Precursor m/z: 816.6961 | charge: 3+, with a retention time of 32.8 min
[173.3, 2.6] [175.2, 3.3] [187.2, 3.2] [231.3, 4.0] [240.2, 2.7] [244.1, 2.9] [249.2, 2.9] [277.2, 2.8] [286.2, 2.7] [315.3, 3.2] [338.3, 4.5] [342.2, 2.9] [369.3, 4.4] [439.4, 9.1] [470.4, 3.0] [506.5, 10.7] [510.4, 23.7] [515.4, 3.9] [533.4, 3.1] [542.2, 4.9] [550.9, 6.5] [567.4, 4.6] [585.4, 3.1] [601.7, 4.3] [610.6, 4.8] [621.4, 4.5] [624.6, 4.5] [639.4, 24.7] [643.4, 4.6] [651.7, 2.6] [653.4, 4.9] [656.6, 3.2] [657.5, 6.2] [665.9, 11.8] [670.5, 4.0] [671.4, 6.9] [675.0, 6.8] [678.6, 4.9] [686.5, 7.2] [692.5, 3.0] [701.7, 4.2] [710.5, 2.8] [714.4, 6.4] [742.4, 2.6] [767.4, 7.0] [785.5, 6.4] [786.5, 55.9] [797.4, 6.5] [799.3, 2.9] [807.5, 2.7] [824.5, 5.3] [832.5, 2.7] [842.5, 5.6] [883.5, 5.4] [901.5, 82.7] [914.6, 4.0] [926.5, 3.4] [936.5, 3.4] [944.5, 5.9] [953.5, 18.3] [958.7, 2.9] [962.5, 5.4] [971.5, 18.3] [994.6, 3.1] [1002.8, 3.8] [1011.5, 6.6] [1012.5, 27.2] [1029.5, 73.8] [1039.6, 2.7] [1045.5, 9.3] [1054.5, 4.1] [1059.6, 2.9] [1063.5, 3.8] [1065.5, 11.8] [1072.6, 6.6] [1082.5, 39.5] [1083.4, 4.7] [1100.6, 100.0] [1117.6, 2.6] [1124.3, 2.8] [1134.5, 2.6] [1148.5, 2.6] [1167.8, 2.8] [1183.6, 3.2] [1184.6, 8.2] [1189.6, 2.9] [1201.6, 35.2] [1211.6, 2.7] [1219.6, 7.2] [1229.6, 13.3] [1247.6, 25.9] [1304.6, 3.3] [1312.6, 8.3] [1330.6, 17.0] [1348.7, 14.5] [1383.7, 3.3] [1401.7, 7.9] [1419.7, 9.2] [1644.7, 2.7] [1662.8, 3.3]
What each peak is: 175.2 y1; 338.3 y2; 439.4 y3; 510.4 y4; 639.4 y5; 786.5 y6; 901.5 y7; 1029.5 y8; 1201.6 y10; 187.2 b2; 286.2 b3; 671.4 b6; 785.5 b7; 842.5 b8; 971.5 b9; 1247.6 b11; 1419.7 b13; 710.5 b13^2; 1662.8 b15; 621.4 y5-H2O; 883.5 y7-H2O; 1011.5 y8-H2O; 1012.5 y8-NH3; 1183.6 y10-H2O; 1184.6 y10-NH3; 369.3 b4-H2O; 653.4 b6-H2O; 767.4 b7-H2O; 824.5 b8-H2O; 953.5 b9-H2O; 1229.6 b11-H2O; 1330.6 b12-H2O; 1401.7 b13-H2O; 1644.7 b15-H2O; 643.4 a6; 665.9 b12-H2O^2 or y11-H2O^2; 1100.6 y9 or b10; 1348.7 y11 or b12
Ranked matches:
* EGVTFHNGEEFTAQDFEATYR - confident, 99%
Modifications: none; Molecular formula: C108H150N28O38; Theoretical neutral mass: 2447.0666 Da; Precursor error: -0.0 ppm; Matched intensity: 69%; Bonds covered: 15 of 20; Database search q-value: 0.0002; Neutral mass: 2447.066 Da; Residues the ladder does not order: E1-G2, T4-H6, E10-F11, T12-A13

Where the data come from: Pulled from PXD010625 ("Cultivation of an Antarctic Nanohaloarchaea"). Proteins were digested with trypsin. MS used: Orbitrap Fusion Lumos. Low-resolution MS/MS; allow 0.5 m/z on fragment masses.